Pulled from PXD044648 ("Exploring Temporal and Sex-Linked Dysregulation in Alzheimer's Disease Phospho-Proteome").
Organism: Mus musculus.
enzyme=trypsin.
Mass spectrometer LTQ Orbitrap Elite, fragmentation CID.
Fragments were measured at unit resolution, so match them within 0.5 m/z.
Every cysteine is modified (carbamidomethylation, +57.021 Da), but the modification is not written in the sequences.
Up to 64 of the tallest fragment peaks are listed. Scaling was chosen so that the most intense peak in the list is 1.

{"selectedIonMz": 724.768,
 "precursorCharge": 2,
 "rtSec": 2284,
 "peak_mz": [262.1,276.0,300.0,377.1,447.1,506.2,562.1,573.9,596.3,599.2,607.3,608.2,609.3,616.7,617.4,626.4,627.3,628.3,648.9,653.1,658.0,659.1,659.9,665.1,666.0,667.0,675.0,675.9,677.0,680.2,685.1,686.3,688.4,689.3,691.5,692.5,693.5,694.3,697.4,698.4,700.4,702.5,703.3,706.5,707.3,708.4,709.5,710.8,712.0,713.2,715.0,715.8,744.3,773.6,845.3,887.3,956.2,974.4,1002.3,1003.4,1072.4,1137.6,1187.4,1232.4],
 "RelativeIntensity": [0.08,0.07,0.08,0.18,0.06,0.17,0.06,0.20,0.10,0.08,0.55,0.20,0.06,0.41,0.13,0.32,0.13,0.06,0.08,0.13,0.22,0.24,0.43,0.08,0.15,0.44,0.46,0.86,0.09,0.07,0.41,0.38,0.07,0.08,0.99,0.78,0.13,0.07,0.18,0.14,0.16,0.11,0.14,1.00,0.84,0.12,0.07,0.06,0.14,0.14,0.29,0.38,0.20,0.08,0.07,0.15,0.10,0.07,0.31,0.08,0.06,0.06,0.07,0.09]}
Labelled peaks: y2 = 262.1, y3 = 377.1, y4 = 506.2, y5 = 607.3, y7 = 887.3, y8 = 1002.3, y10 = 1232.4, y10++ = 616.7, b4 = 447.1, b5 = 562.1, b9 = 1072.4, b10 = 1187.4, y6-NH3 = 703.3, b3-H2O = 300.0, b7-H3PO4 = 744.3, b8-H3PO4 = 845.3, b9-H3PO4 = 974.4, parent-H3PO4++ = 675.9, parent-H2O++ = 715.8, y5 iso1 = 608.2, y8 iso1 = 1003.4
Likeliest peptide: DTTEDS[Phospho]ITEDDK
ID confidence: almost certain, 99%
Modified residues: phosphorylation on S6; Matched intensity: 30%; Bond coverage: 7 of 11; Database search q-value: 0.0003; Measured neutral mass: 1447.521 Da; Order not fixed by the main ion series: D1-T2, T3-E4, S6-I7, D11-K12